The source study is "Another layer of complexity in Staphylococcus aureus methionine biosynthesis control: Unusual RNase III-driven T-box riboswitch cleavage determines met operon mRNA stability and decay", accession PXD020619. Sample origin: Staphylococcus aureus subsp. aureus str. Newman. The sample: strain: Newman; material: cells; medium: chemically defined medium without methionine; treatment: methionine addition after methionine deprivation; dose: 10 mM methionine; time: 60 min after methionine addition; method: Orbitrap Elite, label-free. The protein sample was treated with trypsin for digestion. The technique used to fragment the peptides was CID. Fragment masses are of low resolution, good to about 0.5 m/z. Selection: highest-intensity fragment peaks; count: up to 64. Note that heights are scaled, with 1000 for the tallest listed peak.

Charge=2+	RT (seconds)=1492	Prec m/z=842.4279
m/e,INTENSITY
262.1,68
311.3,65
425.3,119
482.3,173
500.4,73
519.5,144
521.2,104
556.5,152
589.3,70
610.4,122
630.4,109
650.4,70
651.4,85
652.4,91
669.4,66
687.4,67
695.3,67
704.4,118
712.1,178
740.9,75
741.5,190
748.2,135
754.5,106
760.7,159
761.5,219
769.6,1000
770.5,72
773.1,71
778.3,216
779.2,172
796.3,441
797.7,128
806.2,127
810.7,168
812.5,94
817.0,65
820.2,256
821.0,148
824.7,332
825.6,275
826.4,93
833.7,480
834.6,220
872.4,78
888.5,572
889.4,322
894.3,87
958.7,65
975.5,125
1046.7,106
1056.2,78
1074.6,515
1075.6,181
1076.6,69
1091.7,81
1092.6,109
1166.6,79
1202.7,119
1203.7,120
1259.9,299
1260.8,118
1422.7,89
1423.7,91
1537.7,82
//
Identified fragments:
- y2, 262.1
- y3, 425.3
- y4, 610.4
- y6, 796.3
- b7, 888.5
- b8, 975.5
- b9, 1074.6
- b10, 1259.9
- b10^2+, 630.4
- b11, 1422.7
- b11^2+, 712.1
- b12, 1537.7
- b12^2+, 769.6
- p-H2O^2+, 833.7
- b7 M+1, 889.4
- b9 M+1, 1075.6
- b10 M+1, 1260.8
- b11 M+1, 1423.7
Sequences that fit:
#1 RLFNQNDSVK(+57.02)YDK (confidence 90%)
PTMs: carbamidomethylation on K10 | Calculated monoisotopic mass: 1682.8376 Da | Intensity explained: 46% | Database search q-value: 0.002 | Protein match: 5-methyltetrahydropteroyltriglutamate--homocysteine methyltransferase (metE, A6QE38) | Neutral mass: 1682.841 Da | Stretches of unproven order: R1-D7